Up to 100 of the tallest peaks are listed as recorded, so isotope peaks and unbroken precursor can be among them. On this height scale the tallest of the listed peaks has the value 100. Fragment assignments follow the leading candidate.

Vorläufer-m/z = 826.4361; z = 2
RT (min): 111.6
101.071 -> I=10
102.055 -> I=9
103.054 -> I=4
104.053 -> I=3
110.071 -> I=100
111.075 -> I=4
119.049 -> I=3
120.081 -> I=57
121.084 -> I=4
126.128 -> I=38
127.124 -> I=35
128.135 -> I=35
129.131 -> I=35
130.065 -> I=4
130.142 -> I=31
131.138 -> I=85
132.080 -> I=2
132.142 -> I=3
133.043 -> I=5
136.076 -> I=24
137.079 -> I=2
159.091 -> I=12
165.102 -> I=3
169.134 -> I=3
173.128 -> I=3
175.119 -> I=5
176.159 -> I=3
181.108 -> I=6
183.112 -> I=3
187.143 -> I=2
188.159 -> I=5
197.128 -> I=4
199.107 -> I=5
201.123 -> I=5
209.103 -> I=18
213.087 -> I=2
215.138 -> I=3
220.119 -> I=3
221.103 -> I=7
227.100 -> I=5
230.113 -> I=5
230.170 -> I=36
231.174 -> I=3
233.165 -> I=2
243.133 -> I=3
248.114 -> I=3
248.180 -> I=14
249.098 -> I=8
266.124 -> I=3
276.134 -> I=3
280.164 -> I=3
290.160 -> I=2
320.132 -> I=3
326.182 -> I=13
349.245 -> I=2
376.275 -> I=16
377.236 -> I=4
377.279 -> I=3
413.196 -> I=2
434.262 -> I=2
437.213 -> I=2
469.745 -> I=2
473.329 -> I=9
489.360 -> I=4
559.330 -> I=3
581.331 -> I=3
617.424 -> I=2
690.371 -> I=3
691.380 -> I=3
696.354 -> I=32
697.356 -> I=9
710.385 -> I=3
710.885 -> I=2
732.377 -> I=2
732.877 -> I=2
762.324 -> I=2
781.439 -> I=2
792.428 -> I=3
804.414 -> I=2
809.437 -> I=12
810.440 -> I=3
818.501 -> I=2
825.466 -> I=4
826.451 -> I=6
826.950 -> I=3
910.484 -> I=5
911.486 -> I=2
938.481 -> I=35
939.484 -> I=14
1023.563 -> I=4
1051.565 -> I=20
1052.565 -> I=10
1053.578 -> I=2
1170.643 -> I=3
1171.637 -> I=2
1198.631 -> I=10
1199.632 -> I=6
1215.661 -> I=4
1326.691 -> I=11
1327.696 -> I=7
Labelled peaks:
  326.182 y(3) +HAV
  377.236 b(1) +(tmt)-F
  434.262 b(2) +G
  581.331 b(3) +F
  696.354 b(4) +D
  809.437 b(5) +I
  938.481 b(6) +E
  1051.565 b(7) +L
  1198.631 b(8) +F
  1326.691 b(9) +Q
  732.377 b(10)++ +H
  437.213 y(4)-NH3
  349.245 a(1)
  781.439 a(5)
  910.484 a(6)
  1023.563 a(7)
  1170.643 a(8)
  181.108 internal-HA-CO
  209.103 internal-HA
  215.138 internal-IE-CO
  243.133 internal-IE
  266.124 internal-QH
  276.134 internal-FQ
  413.196 internal-FQH
  101.071 imm. Q
  102.055 imm. E
  110.071 imm. H
  120.081 imm. F
  230.170 whole tag
  126.128 tag reporter
  127.124 tag reporter
  128.135 tag reporter
  129.131 tag reporter
  130.142 tag reporter
  131.138 tag reporter
  111.075 imm. H iso1
  121.084 imm. F iso1
  132.142 tag reporter iso1
  231.174 whole tag iso1
  697.356 b(4) iso1
  732.877 b(10)++ iso1
  810.440 b(5) iso1
  911.486 a(6) iso1
  939.484 b(6) iso1
  1052.565 b(7) iso1
  1171.637 a(8) iso1
  1199.632 b(8) iso1
  1327.696 b(9) iso1
ID: (tmt)-FGFDIELFQHAV [0.99]
PTMs: a TMT 6/10/11-plex tag on the N-terminus; Calculated monoisotopic mass: 1650.8609 Da; Error: -2.0 ppm; Share of listed intensity explained: 76%; Bond coverage: 10 of 11; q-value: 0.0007; Measured neutral mass: 1650.858 Da; Peptide ends: one end was not made by the enzyme; Residues whose order the peaks leave open: A11-V12

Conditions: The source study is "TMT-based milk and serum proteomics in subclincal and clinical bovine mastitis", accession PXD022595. The sample was sourced from Bos taurus. Experimental condition: material: serum. The sample was digested using trypsin. Mass spectrometer: Q Exactive.